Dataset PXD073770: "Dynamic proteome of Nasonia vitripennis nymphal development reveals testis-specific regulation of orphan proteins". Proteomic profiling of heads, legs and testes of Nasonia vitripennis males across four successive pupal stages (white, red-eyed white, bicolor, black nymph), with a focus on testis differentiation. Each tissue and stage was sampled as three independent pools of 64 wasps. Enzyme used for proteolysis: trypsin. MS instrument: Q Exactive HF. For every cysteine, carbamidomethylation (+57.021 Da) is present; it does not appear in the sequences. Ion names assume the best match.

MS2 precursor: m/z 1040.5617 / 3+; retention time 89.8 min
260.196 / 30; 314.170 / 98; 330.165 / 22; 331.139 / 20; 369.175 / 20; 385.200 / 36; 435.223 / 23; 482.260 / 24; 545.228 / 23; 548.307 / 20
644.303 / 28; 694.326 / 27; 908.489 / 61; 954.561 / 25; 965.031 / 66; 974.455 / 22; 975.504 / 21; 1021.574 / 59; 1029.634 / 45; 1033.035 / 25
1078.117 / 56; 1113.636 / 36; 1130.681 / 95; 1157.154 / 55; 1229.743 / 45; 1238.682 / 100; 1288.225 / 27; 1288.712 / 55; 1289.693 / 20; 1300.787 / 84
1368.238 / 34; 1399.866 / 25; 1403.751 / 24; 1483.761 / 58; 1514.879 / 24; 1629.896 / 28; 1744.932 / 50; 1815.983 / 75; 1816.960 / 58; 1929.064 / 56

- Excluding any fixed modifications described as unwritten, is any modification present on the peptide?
  None to report.

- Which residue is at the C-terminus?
  Lysine, symbol K.

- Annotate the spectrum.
  260.196 y2 +LK
1029.634 y9
1130.681 y10 +T
1229.743 y11 +V
1300.787 y12 +A
1399.866 y13 +V
1514.879 y14 +D
1629.896 y15 +D
1744.932 y16 +D
1815.983 y17 +A
908.489 y17 2+
1929.064 y18 +L
965.031 y18 2+
1021.574 y19 2+ +I
1078.117 y20 2+ +L
1113.636 y21 2+ +A
1157.154 y22 2+ +S
1238.682 y23 2+ +Y
1288.225 y24 2+ +V
1368.238 y25 2+ +C
1403.751 y26 2+ +A
314.170 b3 +AEL
644.303 b6 +ACV
435.223 YSAL internal

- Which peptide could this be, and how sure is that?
  1. AELACVYSALILADDDVAVTGEKIQTILK, 99%